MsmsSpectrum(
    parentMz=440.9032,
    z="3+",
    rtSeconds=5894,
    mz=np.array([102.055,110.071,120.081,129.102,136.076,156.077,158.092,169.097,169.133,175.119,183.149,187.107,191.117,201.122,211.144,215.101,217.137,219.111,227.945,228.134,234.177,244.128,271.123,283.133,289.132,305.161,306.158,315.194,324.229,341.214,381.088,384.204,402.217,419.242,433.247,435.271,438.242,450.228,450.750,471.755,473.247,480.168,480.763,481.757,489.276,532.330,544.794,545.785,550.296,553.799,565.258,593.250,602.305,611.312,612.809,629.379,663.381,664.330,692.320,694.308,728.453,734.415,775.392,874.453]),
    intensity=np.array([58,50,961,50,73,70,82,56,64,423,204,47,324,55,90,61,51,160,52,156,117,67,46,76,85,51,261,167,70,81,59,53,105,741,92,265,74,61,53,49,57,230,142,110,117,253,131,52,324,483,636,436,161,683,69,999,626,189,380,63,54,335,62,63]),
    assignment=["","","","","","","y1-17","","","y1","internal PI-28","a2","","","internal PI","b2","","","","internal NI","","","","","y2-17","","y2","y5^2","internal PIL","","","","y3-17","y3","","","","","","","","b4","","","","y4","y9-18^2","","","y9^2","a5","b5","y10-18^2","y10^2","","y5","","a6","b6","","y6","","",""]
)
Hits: {"VDENIVPILMR with a sodium ion in place of a proton (+21.982 Da) (unlocalised)": "strong, 90%"}
Protein match: DUF1858 domain-containing protein (GXM18_22615, A0ABX6JGS8)
Protein positions: 16-26
Neutral mass: 1319.688 Da

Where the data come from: The sample analysed here came from Blautia producta ATCC 27340 = DSM 2950. These conditions combined YCFA or BHI medium, different pH values and supplements (yeast extract, short-chain fatty acids or LPS). Full proteomes and low-molecular-weight fractions (after acidic or basic depletion of large proteins) were analysed by bottom-up proteomics, and two conditions were also analysed by top-down proteomics. Conditions of this sample: strain: DSM 2950; genome: CP039126; material: cells; time: exponential phase; medium: YCFA; extract: low-molecular-weight fraction, basic depletion (ACN/TEAB). Proteins were subjected to digestion with trypsin. Tandem mass spectra were obtained by HCD.